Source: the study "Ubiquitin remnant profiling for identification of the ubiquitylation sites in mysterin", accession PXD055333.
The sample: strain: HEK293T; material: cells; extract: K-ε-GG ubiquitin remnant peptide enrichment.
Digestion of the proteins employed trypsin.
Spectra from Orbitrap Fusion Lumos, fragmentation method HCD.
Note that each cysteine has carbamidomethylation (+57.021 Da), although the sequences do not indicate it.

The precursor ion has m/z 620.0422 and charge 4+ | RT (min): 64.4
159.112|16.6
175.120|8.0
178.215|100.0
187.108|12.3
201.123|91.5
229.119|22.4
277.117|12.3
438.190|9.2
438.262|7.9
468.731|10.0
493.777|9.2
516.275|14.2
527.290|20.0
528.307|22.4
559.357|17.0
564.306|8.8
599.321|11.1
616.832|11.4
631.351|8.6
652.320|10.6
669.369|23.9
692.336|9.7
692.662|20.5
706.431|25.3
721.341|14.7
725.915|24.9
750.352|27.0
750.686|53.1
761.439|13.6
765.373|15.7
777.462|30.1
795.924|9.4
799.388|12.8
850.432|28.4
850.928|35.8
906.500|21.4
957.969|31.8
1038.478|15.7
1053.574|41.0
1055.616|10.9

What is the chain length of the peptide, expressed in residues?
20 residues long.

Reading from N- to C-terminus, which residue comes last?
Arginine, R.

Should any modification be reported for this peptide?
Yes, modified as follows: a diglycine remnant of ubiquitin on K10.

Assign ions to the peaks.
175.120 -> y1+; 201.123 -> a2+; 229.119 -> b2+; 468.731 -> y7++; 652.320 -> y5+; 692.336 -> y16+++; 721.341 -> y17+++; 750.352 -> y18+++; 750.686 -> y18+++ 13C; 765.373 -> y11++; 799.388 -> y6+; 850.432 -> y13++; 850.928 -> y13++ 13C; 957.969 -> y15++

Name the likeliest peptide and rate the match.
DISSCSQGIK(gg)HVDHFGFICR, probability 99%